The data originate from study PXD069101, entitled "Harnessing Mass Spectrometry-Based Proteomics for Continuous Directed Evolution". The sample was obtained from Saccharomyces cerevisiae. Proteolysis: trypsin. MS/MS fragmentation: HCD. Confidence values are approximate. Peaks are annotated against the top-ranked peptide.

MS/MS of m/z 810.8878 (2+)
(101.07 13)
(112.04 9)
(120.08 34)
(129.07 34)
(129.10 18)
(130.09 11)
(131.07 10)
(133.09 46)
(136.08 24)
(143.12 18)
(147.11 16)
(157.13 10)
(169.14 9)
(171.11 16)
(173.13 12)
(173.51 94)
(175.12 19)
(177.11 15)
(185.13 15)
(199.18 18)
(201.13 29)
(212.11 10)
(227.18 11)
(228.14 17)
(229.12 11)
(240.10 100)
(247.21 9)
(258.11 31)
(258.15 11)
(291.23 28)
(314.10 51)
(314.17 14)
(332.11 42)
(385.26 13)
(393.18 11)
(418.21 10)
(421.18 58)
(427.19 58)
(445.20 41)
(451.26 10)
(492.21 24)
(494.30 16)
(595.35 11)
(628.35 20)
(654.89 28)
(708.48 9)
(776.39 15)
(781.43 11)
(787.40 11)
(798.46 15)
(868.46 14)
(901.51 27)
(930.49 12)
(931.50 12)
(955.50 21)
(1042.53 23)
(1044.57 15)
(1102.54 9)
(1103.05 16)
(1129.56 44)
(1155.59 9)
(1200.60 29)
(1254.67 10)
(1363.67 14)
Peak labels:
240.10 → b2-H2O
421.18 → b3
1129.56 → y10
120.08 → immonium F
258.11 → b2
1200.60 → y11
136.08 → immonium Y
492.21 → b4
1042.53 → y9
955.50 → y8
129.10 → y1-H2O
494.30 → y4
147.11 → y1
1363.67 → y12
868.46 → y7
101.07 → immonium Q
130.09 → y1-NH3
781.43 → y6
595.35 → y5
393.18 → a3
Possible peptides:
1) (+42.01)-SQYASSSSWTSFLK | 99%
Formula: C73H105N17O25
Error: +8.8 ppm
Matched intensity: 37%
Bonds covered: 10 of 13
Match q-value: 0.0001
Protein match: Oxysterol-binding protein homolog 4 (KES1, P35844)